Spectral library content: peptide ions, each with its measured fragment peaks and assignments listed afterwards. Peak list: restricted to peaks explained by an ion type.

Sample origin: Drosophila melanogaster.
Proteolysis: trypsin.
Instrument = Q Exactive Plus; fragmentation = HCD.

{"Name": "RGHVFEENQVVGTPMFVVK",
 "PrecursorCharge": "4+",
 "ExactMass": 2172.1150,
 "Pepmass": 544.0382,
 "peak_list": [[246.181, 8, "y2"], [323.823, 9, "b8+++"], [351.188, 10, "b3"], [360.709, 19, "y6++"], [363.688, 9, "b6++"], [366.510, 13, "b9+++"], [376.169, 9, "internal-PMF"], [428.209, 33, "b7++"], [450.257, 21, "b4"], [475.240, 10, "internal-PMFV"], [485.232, 53, "b8++"], [540.748, 13, "b9-NH3++"], [549.260, 100, "b9++"], [597.326, 12, "b5"], [598.793, 14, "b10++"], [720.413, 38, "y6"], [855.408, 12, "b7"], [860.470, 7, "y8-H2O"], [878.482, 36, "y8"], [959.537, 16, "y9-H2O"], [969.456, 13, "b8"], [977.547, 27, "y9"]]}
Posterior probability: 0.99